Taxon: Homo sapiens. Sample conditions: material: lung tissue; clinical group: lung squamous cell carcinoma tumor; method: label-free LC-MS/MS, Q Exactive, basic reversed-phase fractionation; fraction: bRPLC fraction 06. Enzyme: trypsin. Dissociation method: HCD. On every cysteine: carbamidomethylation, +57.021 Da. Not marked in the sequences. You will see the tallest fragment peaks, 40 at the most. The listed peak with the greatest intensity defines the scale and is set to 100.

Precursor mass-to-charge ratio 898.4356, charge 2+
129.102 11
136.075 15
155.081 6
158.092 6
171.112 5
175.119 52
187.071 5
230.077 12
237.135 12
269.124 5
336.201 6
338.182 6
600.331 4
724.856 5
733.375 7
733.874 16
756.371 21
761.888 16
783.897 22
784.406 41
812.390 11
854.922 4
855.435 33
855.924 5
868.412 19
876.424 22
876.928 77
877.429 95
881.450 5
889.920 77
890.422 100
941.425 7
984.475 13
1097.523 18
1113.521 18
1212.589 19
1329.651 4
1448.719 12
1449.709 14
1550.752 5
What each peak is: 890.422 prec-NH3++ iso1 | 889.920 prec-NH3++ | 175.119 y1 | 855.435 y7 | 783.897 y13++ | 756.371 y6 | 1212.589 y10 | 1113.521 y9 | 1097.523 b10 | 136.075 imm Y | 984.475 y8 | 230.077 b2 | 1448.719 y12-NH3 | 812.390 b7 | 941.425 b8 | 733.375 y12++ | 338.182 y2 | 155.081 int. GP | 158.092 y1-NH3 | 724.856 y12-NH3++
Leading candidate: [+43.0058]-GETPRVEEVGPYTYR
Est. probability: 0.99
Also possible: nothing close
Modified residues: carbamylation on the N-terminus; Intensity explained: 55%; Backbone bonds with an ion: 10 of 14; Source protein: Lysosome membrane protein 2 (SCARB2, Q14108); Taxon: Homo sapiens; Residues whose order the peaks leave open: G1-E2, P4-R5, P11-T13